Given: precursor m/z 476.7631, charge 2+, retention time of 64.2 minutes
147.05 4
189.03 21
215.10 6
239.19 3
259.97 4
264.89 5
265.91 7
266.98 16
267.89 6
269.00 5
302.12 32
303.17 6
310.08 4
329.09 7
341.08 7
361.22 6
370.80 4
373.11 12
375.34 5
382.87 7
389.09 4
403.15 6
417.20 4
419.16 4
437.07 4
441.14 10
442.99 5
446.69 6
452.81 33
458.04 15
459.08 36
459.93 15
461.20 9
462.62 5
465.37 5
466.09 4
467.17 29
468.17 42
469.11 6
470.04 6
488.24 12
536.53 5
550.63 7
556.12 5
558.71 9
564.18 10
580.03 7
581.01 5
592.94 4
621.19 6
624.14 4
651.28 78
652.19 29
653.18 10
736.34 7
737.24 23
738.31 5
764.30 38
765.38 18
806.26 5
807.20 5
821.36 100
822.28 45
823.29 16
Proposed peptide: MGLYDILK (prob. 0.99)
Modified residues: none
Calculated monoisotopic mass: 951.5099 Da
Error: +1.8 ppm
Cleavages seen: 6 of 7
Measured neutral mass: 951.512 Da
Residues whose order the peaks leave open: none
Identified fragments:
y1 147.05
b2 189.03
b3 302.12
y3 373.11
y4 488.24
y5 651.28
y5 13C 652.19
y6 764.30
y6 13C 765.38
b7 806.26
y7 821.36
y7 13C 822.28

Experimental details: The digest was prepared with trypsin. The spectra were recorded with CID fragmentation. Fragments were measured at unit resolution, so match them within 0.5 m/z.